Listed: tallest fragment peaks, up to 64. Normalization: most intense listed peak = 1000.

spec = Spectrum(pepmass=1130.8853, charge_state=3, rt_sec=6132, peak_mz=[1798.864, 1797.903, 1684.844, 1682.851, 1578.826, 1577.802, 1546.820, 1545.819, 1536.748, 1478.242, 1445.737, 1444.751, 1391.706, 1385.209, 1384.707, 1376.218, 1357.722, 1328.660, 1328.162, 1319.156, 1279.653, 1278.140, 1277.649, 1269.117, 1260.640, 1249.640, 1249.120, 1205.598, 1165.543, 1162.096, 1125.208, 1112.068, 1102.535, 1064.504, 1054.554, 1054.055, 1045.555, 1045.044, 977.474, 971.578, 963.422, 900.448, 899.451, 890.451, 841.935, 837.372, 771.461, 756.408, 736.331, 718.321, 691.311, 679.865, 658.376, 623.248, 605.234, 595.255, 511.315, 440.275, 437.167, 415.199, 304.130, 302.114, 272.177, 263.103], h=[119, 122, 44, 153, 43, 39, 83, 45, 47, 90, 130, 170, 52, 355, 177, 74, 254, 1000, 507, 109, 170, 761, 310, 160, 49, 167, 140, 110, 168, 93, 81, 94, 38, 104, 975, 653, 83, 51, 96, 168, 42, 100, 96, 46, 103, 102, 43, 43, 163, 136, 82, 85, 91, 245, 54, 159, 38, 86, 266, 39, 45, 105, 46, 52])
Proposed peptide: SSFDWLTGSSTDPLVDHTSPSSDSLLFAHKR
Confidence in the match: 0.99
Modified residues: none | Calculated monoisotopic mass: 3389.6164 Da | Error: +5.2 ppm | Intensity explained: 82% | Bonds covered: 18 of 30 | Measured neutral mass: 3389.634 Da | Residues whose order the peaks leave open: S1-D4, T11-D12, P13-V15, P20-D23, S24-L25, H29-R31
Fragment annotation:
mz,ion
263.10,FD internal
302.11,DW internal
304.13,b3-H2O
415.20,DWL internal
437.17,b4
440.28,y3
511.32,y4
595.26,a5
605.23,b5-H2O
623.25,b5
658.38,y5
718.32,b6-H2O
736.33,b6
771.46,y6
837.37,b7
841.94,y15(2+)
890.45,y16-H2O(2+)
899.45,y16(2+)
963.42,b9-H2O
971.58,y8
1045.04,y19-H2O(2+)
1045.56,y19-NH3(2+)
1054.06,y19(2+)
1054.55,y19(2+) isotope
1125.21,parent-NH3(3+)
1162.10,y21(2+)
1205.60,y22(2+)
1249.12,y23(2+)
1269.12,y24-NH3(2+)
1277.65,y24(2+)
1278.14,y24(2+) isotope
1319.16,y25-H2O(2+)
1328.16,y25(2+)
1328.66,y25(2+) isotope
1357.72,y12
1384.71,y26(2+)
1385.21,y26(2+) isotope
1444.75,y13
1545.82,y14
1546.82,y14 isotope
1682.85,y15
1797.90,y16

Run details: The sample was obtained from Homo sapiens. Recorded for this sample: treatment: SP1 motif DNA; method: label-free; reduction/alkylation: DTT and iodoacetamide. Protease used: trypsin. The fragments were produced by HCD.